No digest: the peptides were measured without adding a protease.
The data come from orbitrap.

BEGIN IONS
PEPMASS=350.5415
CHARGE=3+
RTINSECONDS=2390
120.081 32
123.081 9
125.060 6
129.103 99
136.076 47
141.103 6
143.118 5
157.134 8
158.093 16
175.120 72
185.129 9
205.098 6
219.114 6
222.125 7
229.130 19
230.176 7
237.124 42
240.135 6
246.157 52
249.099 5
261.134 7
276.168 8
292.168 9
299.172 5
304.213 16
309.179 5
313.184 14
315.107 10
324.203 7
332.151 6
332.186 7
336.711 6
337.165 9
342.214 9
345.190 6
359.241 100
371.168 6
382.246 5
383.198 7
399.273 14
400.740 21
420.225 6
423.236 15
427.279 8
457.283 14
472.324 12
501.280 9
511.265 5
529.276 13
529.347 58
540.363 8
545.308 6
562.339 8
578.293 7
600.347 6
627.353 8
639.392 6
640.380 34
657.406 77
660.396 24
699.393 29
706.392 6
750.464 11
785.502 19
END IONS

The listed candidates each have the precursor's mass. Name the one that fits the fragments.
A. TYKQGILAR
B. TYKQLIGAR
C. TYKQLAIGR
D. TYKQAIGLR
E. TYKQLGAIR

Which one? A, TYKQGILAR. Matching the b and y ions to the spectrum gives 8 for A, 5 for B, 4 for C, 4 for D and 5 for E.

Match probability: 0.99
Interpreted peaks:
- y3, 359.24
- y6, 657.41
- y1, 175.12
- y5, 529.35
- y2, 246.16
- immonium Y, 136.08
- a2, 237.12
- y6-NH3, 640.38
- y7, 785.50
- y2-NH3, 229.13
- y1-NH3, 158.09
- y4, 472.32
- int LA, 185.13
- int YK, 292.17
- y3-NH3, 342.21
- int LA-CO, 157.13
- b5, 578.29
- int YKQ, 420.23
- int QGI, 299.17